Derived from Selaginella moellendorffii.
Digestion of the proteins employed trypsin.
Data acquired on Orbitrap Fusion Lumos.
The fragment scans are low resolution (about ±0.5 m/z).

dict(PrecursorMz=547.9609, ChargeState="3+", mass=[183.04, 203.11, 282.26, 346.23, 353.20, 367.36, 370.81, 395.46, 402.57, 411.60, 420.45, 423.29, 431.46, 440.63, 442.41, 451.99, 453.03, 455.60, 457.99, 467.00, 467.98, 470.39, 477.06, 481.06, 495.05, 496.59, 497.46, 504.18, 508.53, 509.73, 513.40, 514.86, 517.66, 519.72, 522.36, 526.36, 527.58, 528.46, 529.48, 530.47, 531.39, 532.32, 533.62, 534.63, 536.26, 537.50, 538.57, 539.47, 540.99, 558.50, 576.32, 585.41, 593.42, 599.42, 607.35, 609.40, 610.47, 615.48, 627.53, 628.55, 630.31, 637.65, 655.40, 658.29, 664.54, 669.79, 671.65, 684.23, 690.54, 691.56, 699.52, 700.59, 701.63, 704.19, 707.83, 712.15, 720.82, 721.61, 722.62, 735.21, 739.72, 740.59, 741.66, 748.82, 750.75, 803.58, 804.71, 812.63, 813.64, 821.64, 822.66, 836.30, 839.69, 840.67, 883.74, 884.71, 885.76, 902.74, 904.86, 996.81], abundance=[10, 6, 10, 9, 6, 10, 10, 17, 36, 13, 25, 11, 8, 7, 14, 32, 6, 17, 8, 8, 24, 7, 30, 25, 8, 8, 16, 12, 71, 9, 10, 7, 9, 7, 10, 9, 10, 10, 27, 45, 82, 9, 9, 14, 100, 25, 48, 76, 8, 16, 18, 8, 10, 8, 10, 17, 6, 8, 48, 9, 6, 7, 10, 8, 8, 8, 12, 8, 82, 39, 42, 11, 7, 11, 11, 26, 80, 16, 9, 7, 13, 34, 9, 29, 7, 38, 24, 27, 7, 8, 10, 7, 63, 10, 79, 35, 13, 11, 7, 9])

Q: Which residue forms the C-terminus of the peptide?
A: Lysine, written K.

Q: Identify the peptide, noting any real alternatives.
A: DSPLDVIVINDTGGVK
Posterior probability: 0.99

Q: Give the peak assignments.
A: y6 (576.32), y7 (690.54), y8 (803.58), y8(2+) (402.57), y9 (902.74), y9(2+) (451.99), y10(2+) (508.53), y12(2+) (615.48), y14(2+) (720.82), b2 (203.11), b5 (528.46), b6 (627.53), b7 (740.59), b8 (839.69), b8(2+) (420.45), b9(2+) (477.06), b15(2+) (748.82), b3-H2O (282.26), b8-H2O (821.64), b15-H2O(2+) (739.72), a6 (599.42), b6+i (628.55), y7+i (691.56), b7+i (741.66), y8+i (804.71), b8+i (840.67)